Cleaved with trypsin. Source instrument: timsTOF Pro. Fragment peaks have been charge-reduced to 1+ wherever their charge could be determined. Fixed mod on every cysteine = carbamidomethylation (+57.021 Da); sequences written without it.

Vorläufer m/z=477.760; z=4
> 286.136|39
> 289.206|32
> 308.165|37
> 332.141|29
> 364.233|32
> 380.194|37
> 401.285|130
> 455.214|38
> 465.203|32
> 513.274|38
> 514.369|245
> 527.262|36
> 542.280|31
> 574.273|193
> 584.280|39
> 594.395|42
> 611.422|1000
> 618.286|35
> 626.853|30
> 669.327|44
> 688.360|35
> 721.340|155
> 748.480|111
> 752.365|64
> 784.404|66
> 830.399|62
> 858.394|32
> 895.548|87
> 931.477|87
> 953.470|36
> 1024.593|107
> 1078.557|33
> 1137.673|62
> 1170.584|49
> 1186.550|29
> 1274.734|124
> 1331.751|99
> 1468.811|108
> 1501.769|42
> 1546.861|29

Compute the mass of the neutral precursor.
1907.011 Da; that is (m/z − 1.00728) times 4.

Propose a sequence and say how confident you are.
NDPIHGHIEFHPLLIR
Estimated confidence: high, 99%

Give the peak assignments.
{"y3": 401.285, "y4": 514.369, "y5": 611.422, "y6": 748.480, "y7": 895.548, "y8": 1024.593, "y9": 1137.673, "y10": 1274.734, "y11": 1331.751, "y12": 1468.811, "y5-NH3": 594.395, "internal HIE": 380.194, "internal HIEF": 527.262, "internal PIHGH": 542.280}

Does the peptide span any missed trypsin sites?
Zero missed sites.

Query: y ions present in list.
y3, y4, y5, y6, y7, y8, y9, y10, y11 and y12.